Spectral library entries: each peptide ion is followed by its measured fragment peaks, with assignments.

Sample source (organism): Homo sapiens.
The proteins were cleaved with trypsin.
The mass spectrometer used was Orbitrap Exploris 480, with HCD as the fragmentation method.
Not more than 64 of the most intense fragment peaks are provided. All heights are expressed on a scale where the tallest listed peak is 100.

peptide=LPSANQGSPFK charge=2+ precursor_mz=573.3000
pico 110.071 intens. 12
pico 120.080 intens. 14 immonium F
pico 129.102 intens. 34 y1-H2O
pico 130.086 intens. 19 y1-NH3
pico 131.081 intens. 5 internal SA-CO
pico 136.075 intens. 16
pico 147.112 intens. 32 y1
pico 157.096 intens. 17 internal PS-CO
pico 159.076 intens. 6 internal SA
pico 167.080 intens. 6 internal PS-H2O
pico 175.118 intens. 26
pico 183.148 intens. 26 a2
pico 185.055 intens. 5
pico 185.091 intens. 21 internal PS
pico 201.122 intens. 18
pico 211.143 intens. 17 b2
pico 217.133 intens. 8 internal PF-CO
pico 226.118 intens. 7
pico 228.133 intens. 4
pico 229.118 intens. 4
pico 230.076 intens. 20
pico 238.118 intens. 9 internal PSA-H2O
pico 243.107 intens. 4 internal NQ
pico 244.129 intens. 4
pico 245.127 intens. 6 internal PF
pico 256.128 intens. 6 internal PSA
pico 294.181 intens. 9 y2
pico 298.176 intens. 5 b3
pico 344.155 intens. 5
pico 370.173 intens. 5 internal PSAN
pico 373.223 intens. 4 y3-H2O
pico 391.232 intens. 46 y3
pico 446.238 intens. 5
pico 478.265 intens. 10 y4
pico 498.232 intens. 5
pico 507.751 intens. 9 y10-H2O++
pico 508.246 intens. 9 y10-NH3++
pico 516.756 intens. 100 y10++
pico 535.285 intens. 21 y5
pico 545.302 intens. 5
pico 555.242 intens. 5
pico 556.303 intens. 5
pico 575.275 intens. 13
pico 624.262 intens. 6
pico 625.254 intens. 7
pico 642.281 intens. 7
pico 645.335 intens. 4 y6-H2O
pico 646.314 intens. 8 y6-NH3
pico 663.343 intens. 12 y6
pico 674.344 intens. 8
pico 688.366 intens. 8
pico 737.354 intens. 5 b8-H2O
pico 760.362 intens. 4 y7-NH3
pico 777.383 intens. 24 y7
pico 802.406 intens. 21
pico 848.421 intens. 39 y8
pico 915.488 intens. 4
pico 916.483 intens. 7
pico 917.460 intens. 11
pico 918.440 intens. 12
pico 935.453 intens. 99 y9
pico 945.444 intens. 6
pico 946.433 intens. 4
pico 1032.503 intens. 33 y10
ID confidence: almost certain, 99%

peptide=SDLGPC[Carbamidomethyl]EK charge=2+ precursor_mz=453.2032
pico 110.070 intens. 20
pico 115.050 intens. 14
pico 115.086 intens. 8
pico 120.080 intens. 29
pico 127.086 intens. 9
pico 129.102 intens. 20 y1-H2O
pico 130.085 intens. 11 y1-NH3
pico 131.081 intens. 12
pico 133.042 intens. 7 immonium C(cam)
pico 136.075 intens. 5
pico 141.065 intens. 4
pico 143.117 intens. 6
pico 147.112 intens. 14 y1
pico 155.080 intens. 7
pico 157.060 intens. 43
pico 158.092 intens. 8
pico 165.068 intens. 4
pico 168.076 intens. 9
pico 169.060 intens. 5
pico 171.112 intens. 9
pico 175.070 intens. 34 a2
pico 175.118 intens. 35
pico 186.086 intens. 8
pico 201.122 intens. 15
pico 203.065 intens. 41 b2
pico 230.095 intens. 5
pico 240.134 intens. 4
pico 244.164 intens. 5
pico 251.101 intens. 4
pico 258.089 intens. 12
pico 258.142 intens. 8 y2-H2O
pico 262.118 intens. 5
pico 267.120 intens. 11 y4++
pico 270.144 intens. 5
pico 274.185 intens. 6
pico 276.154 intens. 8 y2
pico 282.143 intens. 7
pico 283.140 intens. 5
pico 296.127 intens. 5
pico 297.119 intens. 16
pico 315.110 intens. 13 internal GPC[Carbamidomethyl]
pico 335.132 intens. 6
pico 338.180 intens. 49
pico 345.223 intens. 20
pico 353.142 intens. 7
pico 367.671 intens. 4
pico 387.126 intens. 7
pico 436.182 intens. 19 y3
pico 443.712 intens. 16
pico 444.143 intens. 7
pico 460.249 intens. 22
pico 533.236 intens. 52 y4
pico 572.253 intens. 5 y5-H2O
pico 576.278 intens. 5
pico 590.257 intens. 100 y5
pico 591.271 intens. 33
pico 631.316 intens. 5
pico 645.400 intens. 15
pico 703.338 intens. 38 y6
pico 719.351 intens. 5
pico 742.385 intens. 4
pico 759.449 intens. 6
pico 776.366 intens. 6
pico 818.371 intens. 5 y7
ID confidence: almost certain, 99%